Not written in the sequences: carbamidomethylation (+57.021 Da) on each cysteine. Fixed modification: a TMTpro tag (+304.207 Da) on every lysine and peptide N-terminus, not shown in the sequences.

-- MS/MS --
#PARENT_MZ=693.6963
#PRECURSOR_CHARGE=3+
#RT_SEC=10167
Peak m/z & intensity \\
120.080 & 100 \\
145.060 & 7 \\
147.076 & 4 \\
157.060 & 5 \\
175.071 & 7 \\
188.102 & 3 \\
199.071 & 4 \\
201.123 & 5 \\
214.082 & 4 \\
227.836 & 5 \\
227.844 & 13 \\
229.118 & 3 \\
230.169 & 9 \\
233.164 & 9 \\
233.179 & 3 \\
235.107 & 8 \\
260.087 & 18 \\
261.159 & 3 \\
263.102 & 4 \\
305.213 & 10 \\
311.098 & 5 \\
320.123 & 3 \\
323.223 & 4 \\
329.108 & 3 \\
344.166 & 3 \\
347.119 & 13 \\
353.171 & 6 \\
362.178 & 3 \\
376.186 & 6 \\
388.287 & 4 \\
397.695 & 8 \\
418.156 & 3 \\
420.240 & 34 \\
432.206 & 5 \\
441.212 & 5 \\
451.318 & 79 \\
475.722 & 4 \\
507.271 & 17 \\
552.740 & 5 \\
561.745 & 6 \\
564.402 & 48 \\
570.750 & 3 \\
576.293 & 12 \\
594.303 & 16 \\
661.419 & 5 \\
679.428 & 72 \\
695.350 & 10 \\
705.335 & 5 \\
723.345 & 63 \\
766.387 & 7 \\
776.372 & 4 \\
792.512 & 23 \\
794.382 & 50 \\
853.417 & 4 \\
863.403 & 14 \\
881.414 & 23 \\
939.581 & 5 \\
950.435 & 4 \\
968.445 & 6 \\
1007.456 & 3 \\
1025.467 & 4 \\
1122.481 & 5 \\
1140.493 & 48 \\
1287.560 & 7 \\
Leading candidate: N(deam)SSEASSGDFLDLK
Confidence: 0.99
Runners-up: n/a
PTMs: deamidation on N1; Precursor error: +0.3 ppm; Matched intensity: 88%; Source protein: Jupiter microtubule associated homolog 1 (JPT1, Q9UK76); Protein positions: 86-99; Protein's organism: Homo sapiens; Stretches of unproven order: none
Ion assignments: 120.080 Imm-F; 451.318 y1; 679.428 y3; 723.345 b4; 794.382 b5; 564.402 y2; 1140.493 b9; 420.240 b1; 881.414 b6; 792.512 y4; 260.087 SGD internal; 507.271 b2; 594.303 b3; 863.403 b6-H2O; 347.119 SSGD internal; 576.293 b3-H2O; 695.350 a4; 305.213 cleaved tag; 233.164 FL-CO internal; 235.107 DF-CO internal; 145.060 SG internal; 175.071 SS internal; 1287.560 b10; 766.387 a5; 968.445 b7; 376.186 DFL internal; 661.419 y3-H2O; 705.335 b4-H2O; 939.581 y5; 1122.481 b9-H2O; 157.060 SS-H2O internal; 201.123 LD-CO internal; 950.435 b7-H2O; 1025.467 b8; 776.372 b5-H2O; 263.102 DF internal; 853.417 a6; 147.076 SS-CO internal; 229.118 LD internal; 261.159 FL internal; 320.123 GDF internal; 1007.456 b8-H2O

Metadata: Species sampled: Homo sapiens. The sample was digested using trypsin. Fragmentation by HCD.